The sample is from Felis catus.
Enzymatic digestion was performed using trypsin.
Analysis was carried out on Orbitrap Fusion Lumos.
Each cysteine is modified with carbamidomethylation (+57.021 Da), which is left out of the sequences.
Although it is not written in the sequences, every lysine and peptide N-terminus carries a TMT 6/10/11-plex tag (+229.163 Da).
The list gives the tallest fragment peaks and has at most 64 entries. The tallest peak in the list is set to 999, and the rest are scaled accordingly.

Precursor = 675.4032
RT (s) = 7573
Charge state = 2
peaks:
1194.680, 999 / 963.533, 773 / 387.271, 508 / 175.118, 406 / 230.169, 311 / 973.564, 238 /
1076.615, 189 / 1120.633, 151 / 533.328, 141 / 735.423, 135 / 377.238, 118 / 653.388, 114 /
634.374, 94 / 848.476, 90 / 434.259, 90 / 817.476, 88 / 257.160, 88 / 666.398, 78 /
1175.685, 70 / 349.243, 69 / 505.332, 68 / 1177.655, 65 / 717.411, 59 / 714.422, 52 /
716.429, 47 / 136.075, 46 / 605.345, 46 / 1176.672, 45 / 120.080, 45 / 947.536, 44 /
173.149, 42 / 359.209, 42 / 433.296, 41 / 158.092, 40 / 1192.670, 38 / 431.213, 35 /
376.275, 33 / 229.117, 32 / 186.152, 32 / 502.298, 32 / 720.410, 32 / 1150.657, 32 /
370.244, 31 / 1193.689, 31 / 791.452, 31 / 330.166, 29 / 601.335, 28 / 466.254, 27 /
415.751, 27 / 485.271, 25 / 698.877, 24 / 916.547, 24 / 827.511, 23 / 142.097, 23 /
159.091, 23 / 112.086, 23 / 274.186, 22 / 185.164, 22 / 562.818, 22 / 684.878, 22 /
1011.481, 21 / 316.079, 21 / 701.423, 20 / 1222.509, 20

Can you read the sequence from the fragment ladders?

With a charge of 2+, the precursor at m/z 675.4032 amounts to 1348.792 Da as a neutral molecule.

With water plus a proton (19.018) as the starting point, the y ladder from the C-terminus reads:
y1 175.118: +156.100 = R
y2 274.186: +99.068 = V
y3 387.271: +113.085 = L/I
y4 502.298: +115.027 = D
y6 716.429: +214.131 = a gap consistent with L/I + T
y7 817.476: +101.047 = T
y8 916.547: +99.071 = V
y9 973.564: +57.017 = G
Beyond the last y ion, up to the whole peptide (MH+): 376.24 = F with the terminal +229.16

b ions read from the N-terminal end; the starting point is a proton (1.007):
b1 377.238: +376.231 = F with the terminal +229.16
b2 434.259: +57.021 = G
b3 533.328: +99.069 = V
b4 634.374: +101.046 = T
b5 735.423: +101.049 = T
b7 963.533: +228.110 = a gap consistent with D + L/I, or E + V, or M + P
b8 1076.615: +113.082 = L/I
b9 1175.685: +99.070 = V
End of the b ladder to MH+ - H2O: 156.10 = R

Across the two ladders, b 735.423 to the complement of y 502.298: 113.09 = L/I

The spectrum matches FGVTTLDIVR, whose calculated mass is 1348.792 Da. Telling L from I takes more than these masses.

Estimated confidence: 0.99
Matched peaks: y1+ at 175.118, y2+ at 274.186, y3+ at 387.271, y4+ at 502.298, y6+ at 716.429, y7+ at 817.476, y8+ at 916.547, y9+ at 973.564, b1+ at 377.238, b2+ at 434.259, b3+ at 533.328, b4+ at 634.374, b5+ at 735.423, b7+ at 963.533, b8+ at 1076.615, b9+ at 1175.685, y1-NH3+ at 158.092, y2-NH3+ at 257.160, y3-NH3+ at 370.244, y4-NH3+ at 485.271, b5-H2O+ at 717.411, a1+ at 349.243, a3+ at 505.332, precursor-H2O++ at 666.398, internal-LD at 229.117, internal-TLD at 330.166, internal-TTLD at 431.213, R-NH3 immonium at 112.086, F immonium at 120.080, whole tag at 230.169, b9+ iso1 at 1176.672